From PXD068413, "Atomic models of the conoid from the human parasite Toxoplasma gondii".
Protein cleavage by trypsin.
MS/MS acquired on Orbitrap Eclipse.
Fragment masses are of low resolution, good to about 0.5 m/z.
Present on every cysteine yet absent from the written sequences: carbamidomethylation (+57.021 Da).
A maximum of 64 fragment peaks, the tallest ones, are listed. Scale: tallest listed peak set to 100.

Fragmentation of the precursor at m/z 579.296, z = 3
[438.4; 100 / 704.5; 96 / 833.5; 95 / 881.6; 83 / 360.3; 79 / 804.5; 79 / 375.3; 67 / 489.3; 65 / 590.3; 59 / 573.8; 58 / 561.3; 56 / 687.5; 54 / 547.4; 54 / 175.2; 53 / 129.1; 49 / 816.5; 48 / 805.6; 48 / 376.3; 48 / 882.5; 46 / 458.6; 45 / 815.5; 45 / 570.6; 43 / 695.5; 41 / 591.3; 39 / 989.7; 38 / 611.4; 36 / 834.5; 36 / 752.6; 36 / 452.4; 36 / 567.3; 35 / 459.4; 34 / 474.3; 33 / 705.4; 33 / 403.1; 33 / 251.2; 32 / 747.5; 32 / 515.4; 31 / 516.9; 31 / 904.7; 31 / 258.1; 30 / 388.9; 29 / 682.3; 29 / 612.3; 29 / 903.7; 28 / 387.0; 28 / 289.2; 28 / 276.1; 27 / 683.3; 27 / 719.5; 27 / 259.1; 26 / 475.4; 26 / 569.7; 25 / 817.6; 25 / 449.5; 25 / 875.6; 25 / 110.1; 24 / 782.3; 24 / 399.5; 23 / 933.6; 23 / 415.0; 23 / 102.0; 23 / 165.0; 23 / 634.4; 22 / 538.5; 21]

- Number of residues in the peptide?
  The peptide has 15 residues.

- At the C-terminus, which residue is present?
  Arginine [R].

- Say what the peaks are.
  - y1, 175.2
- y2, 289.2
- y3, 360.3
- y4, 489.3
- y5, 590.3
- y6, 704.5
- y7, 833.5
- y9, 989.7
- b4, 547.4
- b5, 634.4
- b6, 747.5
- b7 2+, 403.1
- b8, 903.7
- b8 2+, 452.4
- b9 2+, 516.9
- a6, 719.5
- b7 or y14 2+, 804.5
- y6 M+1, 705.4
- y7 M+1, 834.5

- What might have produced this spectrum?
  KRFDSIGVENTEANR (prob. 99%)

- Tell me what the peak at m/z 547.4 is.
  What appears at m/z 547.4 is b4, namely the first 4 residues (KRFD), charge 1+.

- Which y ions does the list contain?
  y1, y2, y3, y4, y5, y6, y7 and y9.

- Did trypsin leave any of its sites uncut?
  The sequence shows 2: after K1 and R2.